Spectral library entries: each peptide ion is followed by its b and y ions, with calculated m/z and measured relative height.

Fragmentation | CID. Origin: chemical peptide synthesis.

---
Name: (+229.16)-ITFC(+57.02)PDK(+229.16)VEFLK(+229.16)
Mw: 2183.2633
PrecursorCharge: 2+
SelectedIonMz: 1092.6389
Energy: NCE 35
msms:
  - [343.25, 14.0, "b_1"]
  - [376.28, 18.0, "y_1"]
  - [444.30, 13.0, "b_2"]
  - [489.36, 12.0, "y_2"]
  - [591.37, 15.0, "b_3"]
  - [611.40, 51.0, "y_6(2+)"]
  - [636.43, 27.0, "y_3"]
  - [660.87, 11.0, "b_7(2+)"]
  - [710.41, 5.0, "b_8(2+)"]
  - [717.44, 12.0, "y_8(2+)"]
  - [751.40, 33.0, "b_4"]
  - [765.47, 21.0, "y_4"]
  - [774.93, 14.0, "b_9(2+)"]
  - [797.46, 17.0, "y_9(2+)"]
  - [848.45, 19.0, "b_5"]
  - [864.54, 14.0, "y_5"]
  - [870.99, 16.0, "y_10(2+)"]
  - [905.00, 26.0, "b_11(2+)"]
  - [921.52, 60.0, "y_11(2+)"]
  - [963.48, 82.0, "b_6"]
  - [1221.80, 100.0, "y_6"]
  - [1320.74, 14.0, "b_7"]
  - [1336.82, 6.0, "y_7"]
  - [1419.81, 17.0, "b_8"]
  - [1433.88, 73.0, "y_8"]
  - [1548.85, 31.0, "b_9"]
  - [1593.91, 28.0, "y_9"]
  - [1695.92, 17.0, "b_10"]
  - [1740.98, 13.0, "y_10"]
  - [1809.00, 26.0, "b_11"]
  - [1842.02, 35.0, "y_11"]

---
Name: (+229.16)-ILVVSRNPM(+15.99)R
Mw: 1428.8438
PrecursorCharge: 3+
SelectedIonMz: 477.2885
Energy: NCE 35
msms:
  - [175.12, 2.0, "y_1"]
  - [419.21, 1.0, "y_3"]
  - [449.31, 2.0, "b_6(2+)"]
  - [456.34, 100.0, "b_2"]
  - [506.33, 2.0, "b_7(2+)"]
  - [533.25, 1.0, "y_4"]
  - [555.41, 6.0, "b_3"]
  - [628.37, 6.0, "b_9(2+)"]
  - [654.48, 1.0, "b_4"]

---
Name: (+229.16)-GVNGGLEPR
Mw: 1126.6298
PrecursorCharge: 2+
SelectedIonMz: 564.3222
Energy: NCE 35
msms:
  - [175.12, 11.5, "y_1"]
  - [272.17, 50.6, "y_2"]
  - [287.19, 4.6, "b_1"]
  - [386.26, 6.9, "b_2"]
  - [401.21, 2.3, "y_3"]
  - [500.30, 21.8, "b_3"]
  - [514.30, 2.3, "y_4"]
  - [557.32, 3.4, "b_4"]
  - [571.32, 2.3, "y_5"]
  - [614.35, 8.0, "b_5"]
  - [628.34, 6.9, "y_6"]
  - [727.43, 20.7, "b_6"]
  - [742.38, 10.3, "y_7"]
  - [841.45, 17.2, "y_8"]
  - [856.47, 100.0, "b_7"]
  - [953.53, 10.3, "b_8"]

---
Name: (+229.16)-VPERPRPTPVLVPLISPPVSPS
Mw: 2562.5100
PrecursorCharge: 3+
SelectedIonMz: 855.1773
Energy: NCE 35
msms:
  - [290.13, 3.5, "y_3"]
  - [329.24, 2.3, "b_1"]
  - [486.26, 2.3, "y_5"]
  - [555.33, 2.3, "b_3"]
  - [583.31, 41.9, "y_6"]
  - [670.34, 7.0, "y_7"]
  - [679.91, 2.3, "b_10(2+)"]
  - [736.45, 4.7, "b_11(2+)"]
  - [785.99, 22.1, "b_12(2+)"]
  - [834.51, 2.3, "b_13(2+)"]
  - [891.05, 14.0, "b_14(2+)"]
  - [927.05, 1.2, "y_18(2+)"]
  - [947.60, 34.9, "b_15(2+)"]
  - [991.11, 75.6, "b_16(2+)"]
  - [993.56, 8.1, "y_10"]
  - [1005.10, 2.3, "y_19(2+)"]
  - [1039.64, 2.3, "b_17(2+)"]
  - [1088.16, 1.2, "b_18(2+)"]
  - [1118.15, 12.8, "y_21(2+)"]
  - [1137.70, 80.2, "b_19(2+)"]
  - [1181.21, 100.0, "b_20(2+)"]
  - [1205.71, 3.5, "y_12"]

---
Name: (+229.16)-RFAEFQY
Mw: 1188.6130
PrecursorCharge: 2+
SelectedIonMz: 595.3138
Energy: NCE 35
msms:
  - [182.08, 2.0, "y_1"]
  - [310.14, 2.0, "y_2"]
  - [367.21, 36.0, "b_4(2+)"]
  - [386.27, 5.0, "b_1"]
  - [440.75, 19.0, "b_5(2+)"]
  - [457.21, 3.0, "y_3"]
  - [504.78, 100.0, "b_6(2+)"]
  - [533.34, 3.0, "b_2"]
  - [586.25, 17.0, "y_4"]
  - [604.38, 4.0, "b_3"]
  - [733.42, 17.0, "b_4"]
  - [880.49, 17.0, "b_5"]
  - [1008.55, 9.0, "b_6"]

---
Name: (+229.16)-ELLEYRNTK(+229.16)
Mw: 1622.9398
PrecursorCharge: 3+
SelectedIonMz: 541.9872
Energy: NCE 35
msms:
  - [359.21, 5.0, "b_1"]
  - [376.28, 6.0, "y_1"]
  - [455.77, 100.0, "y_5(2+)"]
  - [472.30, 7.0, "b_2"]
  - [477.32, 6.0, "y_2"]
  - [517.30, 7.0, "b_6(2+)"]
  - [520.29, 1.0, "y_6(2+)"]
  - [574.32, 5.0, "b_7(2+)"]
  - [576.83, 1.0, "y_7(2+)"]
  - [585.38, 12.0, "b_3"]
  - [591.37, 11.0, "y_3"]
  - [624.84, 2.0, "b_8(2+)"]
  - [633.37, 13.0, "y_8(2+)"]
  - [714.42, 58.0, "b_4"]
  - [877.49, 2.0, "b_5"]

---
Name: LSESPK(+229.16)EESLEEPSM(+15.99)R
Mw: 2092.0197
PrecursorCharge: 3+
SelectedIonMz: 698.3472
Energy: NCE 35
msms:
  - [201.12, 1.2, "b_2"]
  - [253.62, 1.2, "y_4(2+)"]
  - [330.17, 2.4, "b_3"]
  - [382.67, 1.2, "y_6(2+)"]
  - [409.19, 2.4, "y_3"]
  - [417.20, 8.3, "b_4"]
  - [436.26, 1.2, "b_6(2+)"]
  - [439.21, 2.4, "y_7(2+)"]
  - [482.72, 6.0, "y_8(2+)"]
  - [500.78, 13.1, "b_7(2+)"]
  - [506.24, 59.5, "y_4"]
  - [547.25, 10.7, "y_9(2+)"]
  - [565.30, 35.7, "b_8(2+)"]
  - [608.82, 19.0, "b_9(2+)"]
  - [611.77, 4.8, "y_10(2+)"]
  - [635.28, 44.0, "y_5"]
  - [665.36, 22.6, "b_10(2+)"]
  - [729.88, 16.7, "b_11(2+)"]
  - [764.32, 44.0, "y_6"]
  - [790.40, 6.0, "y_11(2+)"]
  - [794.40, 40.5, "b_12(2+)"]
  - [838.92, 100.0, "y_12(2+)"]
  - [842.93, 2.4, "b_13(2+)"]
  - [871.51, 4.8, "b_6"]
  - [877.41, 21.4, "y_7"]
  - [882.44, 64.3, "y_13(2+)"]
  - [886.44, 2.4, "b_14(2+)"]
  - [946.96, 22.6, "y_14(2+)"]
  - [959.96, 3.6, "b_15(2+)"]
  - [964.44, 42.8, "y_8"]
  - [990.48, 6.0, "y_15(2+)"]
  - [1000.55, 4.8, "b_7"]
  - [1093.48, 8.3, "y_9"]
  - [1129.59, 3.6, "b_8"]
  - [1222.53, 3.6, "y_10"]

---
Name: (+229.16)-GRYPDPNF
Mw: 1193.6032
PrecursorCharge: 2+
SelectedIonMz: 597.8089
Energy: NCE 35
msms:
  - [377.18, 7.0, "y_3"]
  - [409.72, 100.0, "b_5(2+)"]
  - [515.27, 3.0, "b_7(2+)"]
  - [589.26, 7.0, "y_5"]
  - [818.44, 14.0, "b_5"]

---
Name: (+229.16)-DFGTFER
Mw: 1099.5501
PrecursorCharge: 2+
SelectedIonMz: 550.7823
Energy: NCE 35
msms:
  - [175.12, 30.0, "y_1"]
  - [276.64, 4.0, "y_4(2+)"]
  - [304.16, 3.0, "y_2"]
  - [345.20, 66.0, "b_1"]
  - [451.23, 4.0, "y_3"]
  - [492.27, 14.0, "b_2"]
  - [609.30, 12.0, "y_5"]
  - [650.33, 46.0, "b_4"]
  - [756.37, 100.0, "y_6"]
  - [797.40, 47.0, "b_5"]
  - [926.45, 98.0, "b_6"]